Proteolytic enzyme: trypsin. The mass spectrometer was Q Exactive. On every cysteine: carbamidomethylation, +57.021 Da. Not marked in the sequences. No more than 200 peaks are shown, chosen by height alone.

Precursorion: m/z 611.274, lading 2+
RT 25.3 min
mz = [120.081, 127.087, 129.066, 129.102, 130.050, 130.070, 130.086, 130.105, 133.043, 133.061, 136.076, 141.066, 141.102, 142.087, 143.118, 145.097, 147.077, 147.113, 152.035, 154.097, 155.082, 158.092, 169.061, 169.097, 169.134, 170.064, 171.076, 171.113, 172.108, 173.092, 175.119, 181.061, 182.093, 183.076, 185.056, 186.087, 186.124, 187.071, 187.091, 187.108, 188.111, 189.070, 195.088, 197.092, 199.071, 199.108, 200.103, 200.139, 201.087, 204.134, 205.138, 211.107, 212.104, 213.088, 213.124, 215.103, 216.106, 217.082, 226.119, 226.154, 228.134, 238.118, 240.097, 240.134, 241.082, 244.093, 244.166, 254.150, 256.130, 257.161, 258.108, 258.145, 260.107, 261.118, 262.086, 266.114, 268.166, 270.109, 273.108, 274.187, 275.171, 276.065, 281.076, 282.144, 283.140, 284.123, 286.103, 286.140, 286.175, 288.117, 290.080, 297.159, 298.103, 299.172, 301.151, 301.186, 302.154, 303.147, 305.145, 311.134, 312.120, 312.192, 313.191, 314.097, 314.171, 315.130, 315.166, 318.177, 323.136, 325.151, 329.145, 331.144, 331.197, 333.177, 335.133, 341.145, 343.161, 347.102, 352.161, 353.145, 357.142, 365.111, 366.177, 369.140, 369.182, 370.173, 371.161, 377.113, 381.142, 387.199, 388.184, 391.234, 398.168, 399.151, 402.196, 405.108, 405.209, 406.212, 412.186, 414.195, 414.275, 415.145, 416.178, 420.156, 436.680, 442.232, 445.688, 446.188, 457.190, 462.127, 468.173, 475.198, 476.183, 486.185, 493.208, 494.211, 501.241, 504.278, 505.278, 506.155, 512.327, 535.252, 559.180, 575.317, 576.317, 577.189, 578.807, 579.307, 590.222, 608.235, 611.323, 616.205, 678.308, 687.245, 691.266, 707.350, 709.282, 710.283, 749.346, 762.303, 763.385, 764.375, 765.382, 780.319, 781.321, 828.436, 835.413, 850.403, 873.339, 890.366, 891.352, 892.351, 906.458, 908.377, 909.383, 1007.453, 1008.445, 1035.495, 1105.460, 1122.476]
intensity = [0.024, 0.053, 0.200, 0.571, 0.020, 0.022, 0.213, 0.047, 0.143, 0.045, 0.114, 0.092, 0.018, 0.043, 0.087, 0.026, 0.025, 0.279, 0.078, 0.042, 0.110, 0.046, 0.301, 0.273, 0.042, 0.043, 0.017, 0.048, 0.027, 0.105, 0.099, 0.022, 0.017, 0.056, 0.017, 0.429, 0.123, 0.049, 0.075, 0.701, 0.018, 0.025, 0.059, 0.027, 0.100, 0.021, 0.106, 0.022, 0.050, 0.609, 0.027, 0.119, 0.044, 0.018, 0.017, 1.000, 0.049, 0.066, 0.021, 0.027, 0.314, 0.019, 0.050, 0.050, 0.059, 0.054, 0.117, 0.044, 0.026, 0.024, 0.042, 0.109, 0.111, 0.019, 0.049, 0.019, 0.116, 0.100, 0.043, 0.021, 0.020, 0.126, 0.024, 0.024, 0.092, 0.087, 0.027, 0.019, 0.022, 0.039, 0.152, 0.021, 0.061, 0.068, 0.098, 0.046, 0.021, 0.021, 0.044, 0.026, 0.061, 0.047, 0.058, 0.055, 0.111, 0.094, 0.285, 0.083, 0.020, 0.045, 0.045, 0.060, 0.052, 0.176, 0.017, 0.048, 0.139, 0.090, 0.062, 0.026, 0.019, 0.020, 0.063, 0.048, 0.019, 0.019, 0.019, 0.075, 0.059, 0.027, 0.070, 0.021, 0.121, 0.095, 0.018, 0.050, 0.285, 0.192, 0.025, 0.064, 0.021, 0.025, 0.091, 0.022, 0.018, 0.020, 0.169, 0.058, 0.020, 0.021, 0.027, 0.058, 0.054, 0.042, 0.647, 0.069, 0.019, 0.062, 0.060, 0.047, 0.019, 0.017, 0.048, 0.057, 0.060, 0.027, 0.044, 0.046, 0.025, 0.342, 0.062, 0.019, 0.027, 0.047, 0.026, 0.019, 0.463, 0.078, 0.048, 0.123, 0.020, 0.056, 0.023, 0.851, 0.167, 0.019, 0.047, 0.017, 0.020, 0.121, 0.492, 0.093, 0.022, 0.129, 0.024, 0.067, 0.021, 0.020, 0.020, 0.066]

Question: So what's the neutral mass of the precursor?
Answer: From (m/z − 1.00728) × 2 we get 1220.533 Da.

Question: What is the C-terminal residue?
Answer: The residue is lysine (K).

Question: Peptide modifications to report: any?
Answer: No, nothing to report.

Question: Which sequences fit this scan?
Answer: VDVQATDCEGK - very strong, 99%

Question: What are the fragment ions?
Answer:
m/z 129.10: y1-H2O
m/z 130.09: y1-NH3
m/z 133.04: Imm-C(cam)
m/z 145.10: int. AT-CO
m/z 147.11: y1
m/z 155.08: int. AT-H2O
m/z 169.06: int. EG-H2O
m/z 170.06: int. EG-H2O 13C
m/z 172.11: int. QA-CO
m/z 173.09: int. AT
m/z 186.12: y2-H2O
m/z 187.07: int. EG
m/z 187.11: a2
m/z 188.11: a2 13C
m/z 197.09: b2-H2O
m/z 199.07: int. TD-H2O
m/z 200.10: int. QA
m/z 200.14: int. VQ-CO
m/z 204.13: y2
m/z 205.14: y2 13C
m/z 215.10: b2
m/z 216.11: b2 13C
m/z 217.08: int. TD
m/z 228.13: int. VQ
m/z 262.09: int. CE-CO
m/z 270.11: int. ATD-H2O
m/z 276.07: int. DC
m/z 283.14: int. QAT-H2O
m/z 286.18: a3
m/z 288.12: int. ATD
m/z 290.08: int. CE
m/z 299.17: int. VQA
m/z 301.15: int. QAT
m/z 302.15: int. QAT 13C
m/z 314.17: b3
m/z 315.17: y3-H2O
m/z 333.18: y3
m/z 343.16: int. DVQ
m/z 347.10: int. CEG
m/z 377.11: int. TDC
m/z 405.11: int. DCE
m/z 414.20: int. DVQA
m/z 416.18: int. QATD
m/z 442.23: b4
m/z 445.69: y8-H2O^2+
m/z 446.19: y8-H2O^2+ 13C
m/z 462.13: int. DCEG
m/z 475.20: y4-H2O
m/z 476.18: y4-NH3
m/z 493.21: y4
m/z 494.21: y4 13C
m/z 506.16: int. TDCE
m/z 590.22: y5-H2O
m/z 608.24: y5
m/z 691.27: y6-H2O
m/z 709.28: y6
m/z 710.28: y6 13C
m/z 762.30: y7-H2O
m/z 780.32: y7
m/z 781.32: y7 13C
m/z 890.37: y8-H2O
m/z 891.35: y8-NH3
m/z 892.35: y8-NH3 13C
m/z 908.38: y8
m/z 909.38: y8 13C
m/z 1007.45: y9
m/z 1122.48: y10

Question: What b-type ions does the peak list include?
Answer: b2, b3 and b4.

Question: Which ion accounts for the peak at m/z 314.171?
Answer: Assignment for m/z 314.171: b3, i.e. the first 3 residues (VDV), charge 1+.